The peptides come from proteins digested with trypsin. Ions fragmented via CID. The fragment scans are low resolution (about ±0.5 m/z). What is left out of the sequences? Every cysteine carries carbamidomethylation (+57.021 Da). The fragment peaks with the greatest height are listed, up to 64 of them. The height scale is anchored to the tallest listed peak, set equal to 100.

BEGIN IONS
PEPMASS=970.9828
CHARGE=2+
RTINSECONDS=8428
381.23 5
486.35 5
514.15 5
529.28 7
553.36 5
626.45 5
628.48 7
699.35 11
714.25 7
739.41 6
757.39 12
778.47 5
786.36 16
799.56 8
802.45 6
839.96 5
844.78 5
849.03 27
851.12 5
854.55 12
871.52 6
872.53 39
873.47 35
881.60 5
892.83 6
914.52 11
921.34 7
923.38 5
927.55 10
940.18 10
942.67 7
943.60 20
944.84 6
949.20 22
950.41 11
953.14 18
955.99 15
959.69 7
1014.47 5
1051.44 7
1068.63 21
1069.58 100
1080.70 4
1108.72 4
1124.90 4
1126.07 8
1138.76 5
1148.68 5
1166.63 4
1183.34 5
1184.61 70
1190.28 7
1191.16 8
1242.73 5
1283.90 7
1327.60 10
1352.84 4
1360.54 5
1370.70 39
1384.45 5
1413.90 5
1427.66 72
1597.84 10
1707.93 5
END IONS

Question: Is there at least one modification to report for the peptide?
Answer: None to report.

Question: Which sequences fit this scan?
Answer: LMVGLGWDPVSSGGGFFSK (99%)

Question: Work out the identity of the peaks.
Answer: 381.23 = y3; 486.35 = a5; 553.36 = b6-H2O; 699.35 = y7; 739.41 = b7-H2O; 757.39 = b7; 786.36 = y8; 799.56 = y16^2+; 839.96 = y17-H2O^2+; 849.03 = y17^2+; 854.55 = b8-H2O; 872.53 = b8; 873.47 = y9; 914.52 = y18^2+; 1068.63 = b10; 1069.58 = y11; 1166.63 = y12-H2O; 1184.61 = y12; 1242.73 = b12; 1370.70 = y13; 1427.66 = y14; 1597.84 = y16; 1707.93 = b17

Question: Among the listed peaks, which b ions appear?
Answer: b7, b8, b10, b12 and b17.

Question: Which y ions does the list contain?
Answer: y3, y7, y8, y9, y11, y12, y13, y14, y16, y17 and y18.

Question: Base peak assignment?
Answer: The identity of the m/z 1069.58 peak is y11: the last 11 residues (PVSSGGGFFSK), charge 1+.